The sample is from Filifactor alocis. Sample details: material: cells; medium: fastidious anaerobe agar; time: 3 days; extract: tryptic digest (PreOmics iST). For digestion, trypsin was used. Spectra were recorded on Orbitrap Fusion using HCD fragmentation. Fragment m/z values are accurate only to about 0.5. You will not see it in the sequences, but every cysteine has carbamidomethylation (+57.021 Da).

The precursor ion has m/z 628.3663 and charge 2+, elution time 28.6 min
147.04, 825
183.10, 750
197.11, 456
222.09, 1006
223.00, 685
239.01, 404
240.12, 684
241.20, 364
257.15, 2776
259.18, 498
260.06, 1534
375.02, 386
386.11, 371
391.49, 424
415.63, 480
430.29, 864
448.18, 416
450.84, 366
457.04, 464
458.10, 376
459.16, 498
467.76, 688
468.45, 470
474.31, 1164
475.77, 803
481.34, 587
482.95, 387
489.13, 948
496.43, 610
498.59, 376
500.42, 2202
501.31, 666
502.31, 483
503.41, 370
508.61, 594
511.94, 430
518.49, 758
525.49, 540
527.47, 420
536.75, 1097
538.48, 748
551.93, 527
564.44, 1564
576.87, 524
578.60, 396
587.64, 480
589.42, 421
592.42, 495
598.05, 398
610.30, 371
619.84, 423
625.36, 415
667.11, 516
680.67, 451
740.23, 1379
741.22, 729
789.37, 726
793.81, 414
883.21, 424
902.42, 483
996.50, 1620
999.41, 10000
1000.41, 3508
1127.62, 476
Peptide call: KKPLAEDVDLK (prob. 99%)
PTMs: none | Elemental formula: C56H98N14O18 | Theoretical neutral mass: 1254.7184 Da | Precursor mass error: -0.2 ppm | Share of listed intensity explained: 52% | Bonds covered: 9 of 10 | Protein: ATP-dependent zinc metalloprotease FtsH (ftsH, D6GSH1) | Protein positions: 348-358 | Observed mass: 1254.718 Da
Peak labels: y1+ at 147.04; y2+ at 260.06; y4+ at 474.31; y5+ at 589.42; y7+ at 789.37; y8+ at 902.42; y9+ at 999.41; y9++ at 500.42; y10+ at 1127.62; y10++ at 564.44; b2+ at 257.15; b5+ at 538.48; b9+ at 996.50; b2-H2O+ at 239.01; b2-NH3+ at 240.12; y9+ isotope at 1000.41